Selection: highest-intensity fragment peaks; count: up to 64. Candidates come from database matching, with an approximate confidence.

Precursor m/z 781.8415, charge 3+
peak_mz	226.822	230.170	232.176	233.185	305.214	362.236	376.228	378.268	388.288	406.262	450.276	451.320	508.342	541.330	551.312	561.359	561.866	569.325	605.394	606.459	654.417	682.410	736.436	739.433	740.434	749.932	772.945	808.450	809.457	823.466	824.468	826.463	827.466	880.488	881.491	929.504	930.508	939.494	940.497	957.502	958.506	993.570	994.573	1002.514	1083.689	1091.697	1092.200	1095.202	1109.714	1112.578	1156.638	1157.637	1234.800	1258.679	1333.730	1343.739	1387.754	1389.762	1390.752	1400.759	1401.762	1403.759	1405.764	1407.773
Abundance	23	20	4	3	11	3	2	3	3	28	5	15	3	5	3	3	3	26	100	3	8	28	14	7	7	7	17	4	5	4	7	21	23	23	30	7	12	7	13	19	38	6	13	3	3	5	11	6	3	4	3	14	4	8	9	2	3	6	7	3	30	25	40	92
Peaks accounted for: 451.32 [y(1) +K(tmtpro)]; 1109.71 [y(4) +PEK(tmtpro)]; 561.36 [b(5)++]; 1234.80 [b(6) +L]; 1091.70 [y(4)-H2O]; 305.21 [whole tag]; 561.87 [b(5)++ isotope]
Suggested sequence: (tmtpro)-DK(tmtpro)GIVLPEK(tmtpro)K(tmtpro) [very likely]
Modifications: a TMTpro tag on the N-terminus, a TMTpro tag on K2, a TMTpro tag on K9 and a TMTpro tag on K10 | Explained intensity: 5% | Bond coverage: 3 of 9 | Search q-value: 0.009 | Measured neutral mass: 2342.503 Da
Probable co-eluting peptide: (tmtpro)-TYIGSMPGK(tmtpro), 2+, precursor 781.45. Ions: 508.34 [y(2)]; 569.33 [b(2)]; 605.39 [y(3)]; 682.41 [b(3)]; 736.44 [y(4)]; 739.43 [b(4)]; 823.47 [y(5)]; 826.46 [b(5)]; 880.49 [y(6)]; 957.50 [b(6)]; 993.57 [y(7)]; 1156.64 [y(8)]

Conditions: Organism: Bdellovibrio bacteriovorus HD100. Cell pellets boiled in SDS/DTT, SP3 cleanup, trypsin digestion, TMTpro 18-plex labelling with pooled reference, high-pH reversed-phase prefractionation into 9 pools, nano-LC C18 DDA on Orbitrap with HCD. The sample: strain: HD100 and K-12 MG1655; material: cell pellet; genotype: wild type; medium: Ca/HEPES buffer. Proteins were digested with trypsin. Instrument for these spectra: Orbitrap Fusion Lumos.